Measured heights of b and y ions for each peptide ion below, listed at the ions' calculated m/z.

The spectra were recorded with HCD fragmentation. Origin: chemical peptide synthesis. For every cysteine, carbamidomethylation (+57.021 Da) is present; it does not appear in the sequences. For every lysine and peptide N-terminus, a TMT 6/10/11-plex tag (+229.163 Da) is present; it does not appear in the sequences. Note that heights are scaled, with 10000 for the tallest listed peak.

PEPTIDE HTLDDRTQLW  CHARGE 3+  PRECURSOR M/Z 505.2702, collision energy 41
184.118 2300 b(1)(2+) / 205.097 4700 y(1) /
234.642 1600 b(2)(2+) / 318.181 700 y(2) /
348.698 1000 b(4)(2+) / 367.229 10000 b(1) /
406.211 600 b(5)(2+) / 468.277 5498 b(2) /
484.262 3201 b(6)(2+) / 534.785 1801 b(7)(2+) /
581.361 900 b(3) / 598.815 3301 b(8)(2+) /
696.388 6299 b(4) / 703.389 1100 y(5) /
811.415 3601 b(5) / 818.416 1500 y(6) /
933.442 2900 y(7) / 1046.526 500 y(8)

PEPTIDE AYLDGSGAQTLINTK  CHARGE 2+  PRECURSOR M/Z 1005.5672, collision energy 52
301.207 10000 b(1) / 376.276 1000 y(1) /
464.271 3501 b(2) / 477.323 500 y(2) /
577.355 800 b(3) / 591.366 300 y(3) /
692.382 1600 b(4) / 749.403 400 b(5) /
836.435 300 b(6) / 893.457 500 b(7) /
964.494 200 b(8)

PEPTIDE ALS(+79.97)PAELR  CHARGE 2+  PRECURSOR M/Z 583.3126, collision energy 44
175.119 8599 y(1) / 288.203 10000 y(2) /
301.207 6401 b(1) / 414.291 2500 b(2) /
417.246 500 y(3) / 488.283 200 y(4) /
585.336 4099 y(5)

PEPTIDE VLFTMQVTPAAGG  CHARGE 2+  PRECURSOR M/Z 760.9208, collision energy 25
204.098 600 y(3) / 275.135 300 y(4) /
329.239 200 b(1) / 372.188 9302 y(5) /
442.323 400 b(2) / 473.235 1801 y(6) /
589.391 500 b(3) / 690.439 900 b(4) /
821.479 1100 b(5) / 949.538 2400 b(6) /
1048.606 3701 b(7) / 1149.654 10000 b(8) /
1317.744 200 b(10)

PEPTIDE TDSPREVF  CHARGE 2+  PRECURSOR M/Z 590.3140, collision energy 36
166.086 1600 y(1) / 265.155 600 y(2) /
331.218 700 b(1) / 393.719 2500 b(5)(2+) /
446.245 7500 b(2) / 458.240 3301 b(6)(2+) /
507.775 1801 b(7)(2+) / 533.277 5000 b(3) /
550.298 400 y(4) / 630.330 700 b(4) /
647.351 2500 y(5) / 734.383 10000 y(6) /
849.410 1400 y(7)